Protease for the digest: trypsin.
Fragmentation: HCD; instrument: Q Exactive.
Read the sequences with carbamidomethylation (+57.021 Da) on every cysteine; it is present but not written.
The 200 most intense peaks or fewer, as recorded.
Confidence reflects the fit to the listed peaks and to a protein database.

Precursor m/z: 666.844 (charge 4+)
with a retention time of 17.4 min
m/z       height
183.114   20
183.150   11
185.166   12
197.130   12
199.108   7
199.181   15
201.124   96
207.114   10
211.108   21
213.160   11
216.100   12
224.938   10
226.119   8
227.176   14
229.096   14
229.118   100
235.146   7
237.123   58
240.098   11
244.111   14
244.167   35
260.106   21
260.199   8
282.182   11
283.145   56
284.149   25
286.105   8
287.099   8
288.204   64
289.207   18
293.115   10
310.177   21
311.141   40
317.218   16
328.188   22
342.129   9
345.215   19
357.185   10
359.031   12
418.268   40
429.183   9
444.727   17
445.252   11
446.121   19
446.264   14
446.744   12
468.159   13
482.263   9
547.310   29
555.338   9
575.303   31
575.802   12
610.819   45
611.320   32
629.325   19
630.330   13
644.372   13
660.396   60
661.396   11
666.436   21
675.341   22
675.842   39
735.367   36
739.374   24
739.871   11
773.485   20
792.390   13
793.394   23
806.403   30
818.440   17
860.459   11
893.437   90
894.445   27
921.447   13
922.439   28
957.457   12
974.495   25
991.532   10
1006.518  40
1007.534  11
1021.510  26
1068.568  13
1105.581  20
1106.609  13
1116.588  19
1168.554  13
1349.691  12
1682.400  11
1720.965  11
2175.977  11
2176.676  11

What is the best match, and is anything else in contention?
WGIHRPAPSFAEQAGGNDLLETGIK
Est. probability: 99%

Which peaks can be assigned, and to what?
201.12 y4-NH3²⁺, 660.40 y6, 610.82 b11²⁺, 418.27 y4, 611.32 b11²⁺ isotope, 575.30 b10²⁺, 547.31 y5, 739.37 b13²⁺, 675.34 b12²⁺, 773.49 y7, 1116.59 y11, 818.44 b7, 317.22 y3, 229.10 internal GGN, 244.11 b2, 575.80 b10²⁺ isotope, 1349.69 b12, 661.40 y6 isotope, 739.87 b13²⁺ isotope, 357.19 b3, 260.20 y2, 287.10 internal GND